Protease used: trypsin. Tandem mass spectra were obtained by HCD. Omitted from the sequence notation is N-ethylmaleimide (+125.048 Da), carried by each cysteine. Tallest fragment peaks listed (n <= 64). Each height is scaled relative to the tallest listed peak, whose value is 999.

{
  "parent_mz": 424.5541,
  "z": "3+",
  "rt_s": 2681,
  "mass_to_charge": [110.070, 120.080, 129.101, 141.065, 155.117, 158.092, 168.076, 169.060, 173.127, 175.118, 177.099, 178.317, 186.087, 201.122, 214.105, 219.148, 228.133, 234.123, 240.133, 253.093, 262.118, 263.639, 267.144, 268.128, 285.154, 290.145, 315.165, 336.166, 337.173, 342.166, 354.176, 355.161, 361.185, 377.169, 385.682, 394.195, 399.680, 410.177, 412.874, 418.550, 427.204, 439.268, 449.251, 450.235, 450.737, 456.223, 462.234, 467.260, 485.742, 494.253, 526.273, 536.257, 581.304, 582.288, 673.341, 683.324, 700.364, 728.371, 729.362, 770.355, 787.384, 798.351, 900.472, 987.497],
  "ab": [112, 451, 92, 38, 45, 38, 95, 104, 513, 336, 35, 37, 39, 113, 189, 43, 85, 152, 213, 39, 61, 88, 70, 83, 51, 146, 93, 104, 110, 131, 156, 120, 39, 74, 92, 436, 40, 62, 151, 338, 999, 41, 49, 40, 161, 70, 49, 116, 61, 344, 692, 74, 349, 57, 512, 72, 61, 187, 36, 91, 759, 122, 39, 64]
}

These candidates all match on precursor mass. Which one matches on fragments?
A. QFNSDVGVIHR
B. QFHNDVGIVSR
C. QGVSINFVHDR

C (QGVSINFVHDR). How many b and y ions does each candidate match? 1 for A, 4 for B and 16 for C.

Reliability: almost certain, 99%
Ion assignments: y1 = 175.118; y2 = 290.145; y3 = 427.204; y3(2+) = 214.105; y4 = 526.273; y4(2+) = 263.639; y5 = 673.341; y5(2+) = 337.173; y6 = 787.384; y6(2+) = 394.195; y7 = 900.472; y7(2+) = 450.737; y8 = 987.497; y8(2+) = 494.253; b2 = 186.087; b3 = 285.154; y3-17 = 410.177; y6-17 = 770.355; y6-17(2+) = 385.682; y8-17(2+) = 485.742; b2-18 = 168.076; b2-17 = 169.060; b3-18 = 267.144; b3-17 = 268.128; b4-18 = 354.176; b4-17 = 355.161; b5-18 = 467.260; b6-18 = 581.304; b6-17 = 582.288; b7-18 = 728.371; b7-17 = 729.362; a2 = 158.092; prec-18(3+) = 418.550; internal SI-28 = 173.127; internal SI = 201.122; internal IN = 228.133; internal NF-28 = 234.123; internal HD = 253.093; internal NF = 262.118; internal SIN = 315.165; internal NFV = 361.185; internal SINF = 462.234; Imm-H = 110.070; Imm-F = 120.080